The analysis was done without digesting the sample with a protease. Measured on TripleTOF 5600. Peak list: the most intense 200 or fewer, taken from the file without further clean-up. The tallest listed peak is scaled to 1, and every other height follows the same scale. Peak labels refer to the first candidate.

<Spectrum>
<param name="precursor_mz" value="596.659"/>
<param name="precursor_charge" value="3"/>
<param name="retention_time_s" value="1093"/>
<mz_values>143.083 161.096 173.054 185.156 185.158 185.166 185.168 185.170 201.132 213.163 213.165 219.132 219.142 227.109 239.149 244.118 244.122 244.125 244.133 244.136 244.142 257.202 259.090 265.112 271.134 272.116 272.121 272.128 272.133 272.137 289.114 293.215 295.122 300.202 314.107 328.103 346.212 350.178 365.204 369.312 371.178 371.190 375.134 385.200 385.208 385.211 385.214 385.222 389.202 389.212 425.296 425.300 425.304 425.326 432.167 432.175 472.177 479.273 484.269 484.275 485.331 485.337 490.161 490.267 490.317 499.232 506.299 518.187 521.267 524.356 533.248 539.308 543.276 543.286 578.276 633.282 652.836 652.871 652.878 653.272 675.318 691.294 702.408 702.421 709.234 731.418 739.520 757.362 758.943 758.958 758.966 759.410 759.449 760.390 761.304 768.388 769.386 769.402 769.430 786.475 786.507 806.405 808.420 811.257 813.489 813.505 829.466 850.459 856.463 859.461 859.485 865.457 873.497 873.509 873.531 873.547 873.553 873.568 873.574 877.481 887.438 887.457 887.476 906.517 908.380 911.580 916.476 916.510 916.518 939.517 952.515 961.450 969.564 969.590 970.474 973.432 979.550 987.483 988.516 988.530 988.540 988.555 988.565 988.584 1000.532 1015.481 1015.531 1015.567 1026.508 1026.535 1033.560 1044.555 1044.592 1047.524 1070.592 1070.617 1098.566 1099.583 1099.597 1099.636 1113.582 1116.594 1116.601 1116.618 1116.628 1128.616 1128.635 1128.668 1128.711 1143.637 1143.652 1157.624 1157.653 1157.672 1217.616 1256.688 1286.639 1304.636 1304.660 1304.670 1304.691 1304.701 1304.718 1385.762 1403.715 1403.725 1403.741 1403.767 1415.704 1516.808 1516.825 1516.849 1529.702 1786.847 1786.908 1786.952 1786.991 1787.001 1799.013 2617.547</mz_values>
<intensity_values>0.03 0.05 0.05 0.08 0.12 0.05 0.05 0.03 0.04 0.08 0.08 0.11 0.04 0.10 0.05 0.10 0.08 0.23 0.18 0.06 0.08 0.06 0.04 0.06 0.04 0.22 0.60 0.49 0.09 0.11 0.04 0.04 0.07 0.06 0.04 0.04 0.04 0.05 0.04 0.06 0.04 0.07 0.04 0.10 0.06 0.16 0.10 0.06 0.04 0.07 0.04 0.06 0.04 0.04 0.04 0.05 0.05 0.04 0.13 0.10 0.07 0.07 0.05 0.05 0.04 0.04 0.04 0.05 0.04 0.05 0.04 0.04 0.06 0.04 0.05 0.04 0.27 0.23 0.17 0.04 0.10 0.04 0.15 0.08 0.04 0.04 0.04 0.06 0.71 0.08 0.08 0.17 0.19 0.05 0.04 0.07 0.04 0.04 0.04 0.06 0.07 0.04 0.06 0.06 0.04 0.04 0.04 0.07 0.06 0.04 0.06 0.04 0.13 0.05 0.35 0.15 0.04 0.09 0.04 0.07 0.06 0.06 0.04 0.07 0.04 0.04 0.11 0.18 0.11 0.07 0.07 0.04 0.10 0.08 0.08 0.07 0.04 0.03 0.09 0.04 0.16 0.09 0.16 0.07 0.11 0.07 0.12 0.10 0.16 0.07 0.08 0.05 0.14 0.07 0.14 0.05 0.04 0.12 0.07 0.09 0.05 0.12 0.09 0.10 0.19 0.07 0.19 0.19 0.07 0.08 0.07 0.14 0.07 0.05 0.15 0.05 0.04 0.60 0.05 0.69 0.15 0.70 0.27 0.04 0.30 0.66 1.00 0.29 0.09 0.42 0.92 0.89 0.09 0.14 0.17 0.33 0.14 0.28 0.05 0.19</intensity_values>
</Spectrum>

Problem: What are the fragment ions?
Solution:
* 389.212 = y3
* 786.475 = y6
* 873.531 = y7
* 988.540 = y8
* 1116.601 = y9
* 1217.616 = y10
* 1304.670 = y11
* 652.836 = y11^2
* 1403.741 = y12
* 1516.825 = y13
* 758.943 = y13^2
* 808.420 = y14^2
* 539.308 = y14^3
* 173.054 = b2
* 272.121 = b3
* 385.211 = b4
* 484.275 = b5
* 371.190 = y3-H2O
* 769.430 = y6-NH3
* 385.222 = y6-NH3^2
* 856.463 = y7-NH3
* 1098.566 = y9-H2O
* 1099.583 = y9-NH3
* 1286.639 = y11-H2O
* 1385.762 = y12-H2O
* 244.133 = a3
* 432.175 = internal STQD

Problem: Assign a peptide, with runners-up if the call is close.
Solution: DGVLVSTQDSRIKQLE
Assignment confidence: almost certain
Could also be: none